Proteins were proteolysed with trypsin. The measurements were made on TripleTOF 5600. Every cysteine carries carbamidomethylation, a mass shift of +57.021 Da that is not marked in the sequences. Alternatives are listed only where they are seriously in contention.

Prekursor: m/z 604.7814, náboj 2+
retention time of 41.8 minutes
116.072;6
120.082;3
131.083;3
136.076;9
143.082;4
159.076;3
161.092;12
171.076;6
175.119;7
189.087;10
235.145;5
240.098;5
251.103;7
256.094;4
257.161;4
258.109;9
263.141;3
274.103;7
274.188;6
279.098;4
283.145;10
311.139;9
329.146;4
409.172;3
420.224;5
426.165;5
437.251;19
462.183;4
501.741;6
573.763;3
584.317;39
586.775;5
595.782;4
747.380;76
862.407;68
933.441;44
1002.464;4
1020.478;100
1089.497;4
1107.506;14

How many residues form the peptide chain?
Length: 10 residues.

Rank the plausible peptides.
{"TSSADYFYVR": 0.99}

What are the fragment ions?
y1 (175.119), y2 (274.188), y3 (437.251), y4 (584.317), y5 (747.380), y6 (862.407), y7 (933.441), y8 (1020.478), y9 (1107.506), b2 (189.087), b5 (462.183), y2-NH3 (257.161), y3-NH3 (420.224), y8-H2O (1002.464), y8-H2O++ (501.741), y9-H2O (1089.497), b2-H2O (171.076), b3-H2O (258.109), b4-H2O (329.146), a2 (161.092), precursor-H2O++ (595.782), SA-CO internal (131.083), SA internal (159.076), YV-CO internal (235.145), DY-CO internal (251.103), SAD-H2O internal (256.094), YV internal (263.141), SAD internal (274.103), DY internal (279.098), YF-CO internal (283.145), YF internal (311.139), DYF internal (426.165), Imm-F (120.082), Imm-Y (136.076)

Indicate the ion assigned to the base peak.
At m/z 1020.478: y8, corresponding to the last 8 residues (SADYFYVR), charge 1+.

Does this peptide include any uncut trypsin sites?
Missed cleavages: none.